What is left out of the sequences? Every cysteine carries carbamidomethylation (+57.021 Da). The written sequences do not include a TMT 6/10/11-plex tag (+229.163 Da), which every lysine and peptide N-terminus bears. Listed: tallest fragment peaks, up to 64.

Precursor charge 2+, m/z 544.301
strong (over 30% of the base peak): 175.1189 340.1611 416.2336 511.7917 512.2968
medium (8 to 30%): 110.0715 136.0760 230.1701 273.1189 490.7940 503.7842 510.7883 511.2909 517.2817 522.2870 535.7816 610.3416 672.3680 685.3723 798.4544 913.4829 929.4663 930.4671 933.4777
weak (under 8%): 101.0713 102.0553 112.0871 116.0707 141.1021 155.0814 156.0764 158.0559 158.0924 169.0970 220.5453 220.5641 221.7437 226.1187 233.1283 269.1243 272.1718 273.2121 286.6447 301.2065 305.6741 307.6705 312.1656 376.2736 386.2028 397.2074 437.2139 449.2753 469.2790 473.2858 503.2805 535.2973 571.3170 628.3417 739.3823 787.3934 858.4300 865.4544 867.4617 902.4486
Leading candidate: ADTPALDR (prob. 99%)
Modifications: only the fixed ones | Matched intensity: 41% | Backbone bonds with an ion: 6 of 7 | Source protein: 2,3-bisphosphoglycerate-independent phosphoglycerate mutase (gpmI, A0ABX6NBA1) | Organism: Oceanidesulfovibrio marinus | Neutral mass: 1086.587 Da | Stretches of unproven order: P4-A5
Matched peaks: y1 = 175.1189, y5 = 571.3170, y6 = 672.3680, y7 = 787.3934, b1 = 301.2065, b2 = 416.2336, b3 = 517.2817, b5 = 685.3723, b6 = 798.4544, b7 = 913.4829, y1-NH3 = 158.0924, y2-NH3 = 273.1189, y3-NH3 = 386.2028, a1 = 273.2121, p-H2O^2+ = 535.2973, p-NH3^2+ = 535.7816, internal PALD = 397.2074, immonium R-NH3 = 112.0871, cleaved tag = 230.1701

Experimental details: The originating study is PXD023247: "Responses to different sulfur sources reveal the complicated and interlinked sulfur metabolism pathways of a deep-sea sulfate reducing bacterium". In terms of species, the sample is from Oceanidesulfovibrio marinus. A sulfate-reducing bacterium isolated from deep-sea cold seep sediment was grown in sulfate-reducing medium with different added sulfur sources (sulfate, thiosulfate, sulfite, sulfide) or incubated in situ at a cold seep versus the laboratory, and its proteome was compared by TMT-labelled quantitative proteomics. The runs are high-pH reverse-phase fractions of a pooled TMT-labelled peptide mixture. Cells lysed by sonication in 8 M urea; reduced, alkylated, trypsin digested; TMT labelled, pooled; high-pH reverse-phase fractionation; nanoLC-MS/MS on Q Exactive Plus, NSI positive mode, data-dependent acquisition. Recorded for this sample: run type: fraction series; strain: CS1; material: cells. The protease used was trypsin. MS/MS on Q Exactive Plus, fragmentation by HCD.